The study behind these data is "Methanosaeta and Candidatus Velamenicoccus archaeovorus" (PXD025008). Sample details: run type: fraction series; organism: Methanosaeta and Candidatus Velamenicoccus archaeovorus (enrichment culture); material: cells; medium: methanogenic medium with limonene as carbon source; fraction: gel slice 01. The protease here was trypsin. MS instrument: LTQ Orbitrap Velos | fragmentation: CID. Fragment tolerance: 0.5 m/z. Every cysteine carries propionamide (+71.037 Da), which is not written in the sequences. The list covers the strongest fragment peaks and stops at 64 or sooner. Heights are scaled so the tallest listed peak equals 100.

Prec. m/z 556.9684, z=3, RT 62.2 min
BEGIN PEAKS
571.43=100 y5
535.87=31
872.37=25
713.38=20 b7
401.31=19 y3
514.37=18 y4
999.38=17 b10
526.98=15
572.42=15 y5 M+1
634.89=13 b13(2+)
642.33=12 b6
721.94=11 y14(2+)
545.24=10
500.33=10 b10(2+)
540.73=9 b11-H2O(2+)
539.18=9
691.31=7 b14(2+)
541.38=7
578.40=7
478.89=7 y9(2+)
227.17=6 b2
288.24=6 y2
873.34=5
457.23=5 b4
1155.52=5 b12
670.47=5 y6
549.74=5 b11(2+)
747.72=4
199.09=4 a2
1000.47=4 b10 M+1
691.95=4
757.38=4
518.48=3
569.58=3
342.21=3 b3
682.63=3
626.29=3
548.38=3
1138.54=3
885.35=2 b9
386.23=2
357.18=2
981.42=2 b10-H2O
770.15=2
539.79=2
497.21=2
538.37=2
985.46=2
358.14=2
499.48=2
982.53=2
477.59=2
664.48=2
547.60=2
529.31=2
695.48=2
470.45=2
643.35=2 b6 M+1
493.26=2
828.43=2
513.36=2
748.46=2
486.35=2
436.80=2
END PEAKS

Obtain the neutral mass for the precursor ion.
Using (m/z − 1.00728) × 3, the mass is 1667.883 Da.

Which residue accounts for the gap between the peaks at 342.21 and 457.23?
A difference of 115.02 is observed; it matches aspartate (D), residue mass 115.03.

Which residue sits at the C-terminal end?
Arginine, written R.

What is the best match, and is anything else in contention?
1. LLDDGQAGDNVGLLLR, confident, 99%

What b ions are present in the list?
b2, b3, b4, b6, b7, b9, b10, b11, b12, b13 and b14.

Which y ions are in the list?
y2, y3, y4, y5, y6, y9 and y14.